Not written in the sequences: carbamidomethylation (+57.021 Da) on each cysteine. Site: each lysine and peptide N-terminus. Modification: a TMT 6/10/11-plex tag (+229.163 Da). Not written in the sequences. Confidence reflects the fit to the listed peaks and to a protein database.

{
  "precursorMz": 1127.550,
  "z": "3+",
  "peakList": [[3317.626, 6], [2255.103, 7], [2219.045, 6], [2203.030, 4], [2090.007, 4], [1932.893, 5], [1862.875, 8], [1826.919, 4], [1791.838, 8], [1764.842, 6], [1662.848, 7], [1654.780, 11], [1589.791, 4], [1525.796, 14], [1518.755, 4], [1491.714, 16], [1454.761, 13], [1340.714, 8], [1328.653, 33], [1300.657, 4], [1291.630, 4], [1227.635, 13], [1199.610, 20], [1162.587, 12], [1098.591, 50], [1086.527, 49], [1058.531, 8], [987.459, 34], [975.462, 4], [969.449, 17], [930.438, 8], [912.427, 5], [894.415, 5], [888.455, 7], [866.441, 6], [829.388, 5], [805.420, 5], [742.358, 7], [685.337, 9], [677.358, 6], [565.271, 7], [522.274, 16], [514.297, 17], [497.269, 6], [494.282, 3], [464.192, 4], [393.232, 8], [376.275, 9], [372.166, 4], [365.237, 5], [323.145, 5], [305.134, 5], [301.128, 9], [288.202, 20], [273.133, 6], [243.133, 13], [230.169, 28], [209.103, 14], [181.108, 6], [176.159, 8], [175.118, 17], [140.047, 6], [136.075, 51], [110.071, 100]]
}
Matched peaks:
y1 +R 175.118
y2 +L 288.202
y4 +PE 514.297
y5 +Y 677.358
y6 +Q 805.420
y9 +PIM[Oxidation] 1162.587
y10 +E 1291.630
y12 +NL 1518.755
y13 +A 1589.791
b1 +Y 393.232
b2 +E 522.274
b3 +Y 685.337
b4 +G 742.358
b5 +S 829.388
b6 +T 930.438
b7 +G 987.459
b8 +V 1086.527
b9 +L 1199.610
b10 +E 1328.653
b11 +Y 1491.714
b12 +Y 1654.780
b13 +H 1791.838
b14 +A 1862.875
b16 +NL 2090.007
b17 +E 2219.045
y4-NH3 497.269
y7-CH4SO 888.455
y9-CH4SO 1098.591
y10-CH4SO 1227.635
y11-CH4SO 1340.714
y12-CH4SO 1454.761
y13-CH4SO 1525.796
y14-CH4SO 1662.848
b6-H2O 912.427
b7-H2O 969.449
a1 365.237
a2 494.282
a8 1058.531
a10 1300.657
HA-CO internal 181.108
HA internal 209.103
LE internal 243.133
YH-CO internal 273.133
YH internal 301.128
HAN internal 323.145
YHA internal 372.166
YYH internal 464.192
imm. H 110.071
imm. Y 136.075
whole tag 230.169
Candidates, best first:
1. YEYGSTGVLEYYHANLEPIM[Oxidation]QYPELR [99%]
Modifications: oxidation on M20
Theoretical neutral mass: 3379.6274 Da
Bonds covered: 21 of 25
Source protein: CYRIA/CYRIB Rac1 binding domain-containing protein (NEMVEDRAFT_v1g242616, A7S3J0)
Location: 1125-1150
Species: Nematostella vectensis
Precursor neutral mass: 3379.628 Da

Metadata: The biological source of the sample is Nematostella vectensis. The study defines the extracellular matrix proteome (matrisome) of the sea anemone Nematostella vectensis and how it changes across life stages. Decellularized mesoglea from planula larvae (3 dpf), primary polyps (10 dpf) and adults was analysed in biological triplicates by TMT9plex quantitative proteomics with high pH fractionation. Experimental condition: material: decellularized mesoglea (extracellular matrix). Digested with trypsin. Which instrument? Q Exactive.